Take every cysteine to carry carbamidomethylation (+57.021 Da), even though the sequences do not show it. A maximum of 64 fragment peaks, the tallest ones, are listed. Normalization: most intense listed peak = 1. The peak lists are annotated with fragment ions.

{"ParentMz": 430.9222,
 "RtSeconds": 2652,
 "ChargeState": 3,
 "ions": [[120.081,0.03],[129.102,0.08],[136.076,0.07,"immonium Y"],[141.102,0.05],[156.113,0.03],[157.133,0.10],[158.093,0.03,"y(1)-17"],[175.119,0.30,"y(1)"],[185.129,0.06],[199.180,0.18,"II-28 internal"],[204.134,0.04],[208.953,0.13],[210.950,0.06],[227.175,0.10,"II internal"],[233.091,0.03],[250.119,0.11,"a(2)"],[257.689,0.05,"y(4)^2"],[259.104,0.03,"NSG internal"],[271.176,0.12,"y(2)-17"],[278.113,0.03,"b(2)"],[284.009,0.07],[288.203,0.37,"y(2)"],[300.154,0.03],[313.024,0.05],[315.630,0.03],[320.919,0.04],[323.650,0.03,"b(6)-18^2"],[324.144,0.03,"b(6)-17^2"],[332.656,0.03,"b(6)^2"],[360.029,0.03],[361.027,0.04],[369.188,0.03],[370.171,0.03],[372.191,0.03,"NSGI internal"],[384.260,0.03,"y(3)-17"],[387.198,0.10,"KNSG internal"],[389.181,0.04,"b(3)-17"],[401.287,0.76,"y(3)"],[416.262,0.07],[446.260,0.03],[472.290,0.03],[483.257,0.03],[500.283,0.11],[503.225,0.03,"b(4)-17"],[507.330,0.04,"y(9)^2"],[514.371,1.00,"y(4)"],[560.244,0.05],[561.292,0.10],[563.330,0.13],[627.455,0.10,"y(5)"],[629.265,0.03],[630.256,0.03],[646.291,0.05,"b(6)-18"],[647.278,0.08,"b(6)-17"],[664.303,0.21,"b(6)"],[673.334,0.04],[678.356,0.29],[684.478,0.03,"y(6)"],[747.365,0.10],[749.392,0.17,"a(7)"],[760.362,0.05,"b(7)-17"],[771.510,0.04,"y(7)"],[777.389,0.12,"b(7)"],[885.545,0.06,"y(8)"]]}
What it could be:
- NYKNSGIIILR 99%
Modified residues: none
Bonds covered: 9 of 10
Organism: Homo sapiens

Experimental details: Sampled organism(s): Homo sapiens. The protease used was trypsin. MS/MS fragmentation: HCD.